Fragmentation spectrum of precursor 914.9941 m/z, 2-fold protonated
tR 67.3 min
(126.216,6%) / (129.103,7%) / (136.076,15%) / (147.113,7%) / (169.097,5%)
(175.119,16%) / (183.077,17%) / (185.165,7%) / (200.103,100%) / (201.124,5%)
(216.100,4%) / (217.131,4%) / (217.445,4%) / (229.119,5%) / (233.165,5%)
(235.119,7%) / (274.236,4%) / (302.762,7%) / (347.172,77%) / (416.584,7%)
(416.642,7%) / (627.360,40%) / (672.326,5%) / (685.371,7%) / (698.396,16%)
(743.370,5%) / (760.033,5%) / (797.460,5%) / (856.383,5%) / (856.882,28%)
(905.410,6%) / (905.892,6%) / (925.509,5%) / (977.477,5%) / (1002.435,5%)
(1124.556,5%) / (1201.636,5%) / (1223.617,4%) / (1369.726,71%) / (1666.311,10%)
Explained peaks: {"147.11": "y1 +K", "627.36": "y5", "698.40": "y6 +A", "797.46": "y7 +V", "1201.64": "y10 +FEQ", "1369.73": "y12 +PA", "685.37": "y12^2+", "200.10": "b2 +AQ", "347.17": "b3 +F", "129.10": "y1-H2O", "183.08": "b2-NH3", "169.10": "internal-PA", "235.12": "internal-PH"}
First choice: AQFLPAFEQVAPHFVK
Probability: 99%
Mods: none
Intensity explained: 66%
Protein: FI07923p (Karybeta3, Q9VN44)
Location: 856-871
Species: Drosophila melanogaster

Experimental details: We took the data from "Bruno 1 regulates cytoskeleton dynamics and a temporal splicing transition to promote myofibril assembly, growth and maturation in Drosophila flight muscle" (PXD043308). The biological material was derived from Drosophila melanogaster. Digestion: trypsin. Mass spectrometer Q Exactive HF, fragmentation HCD.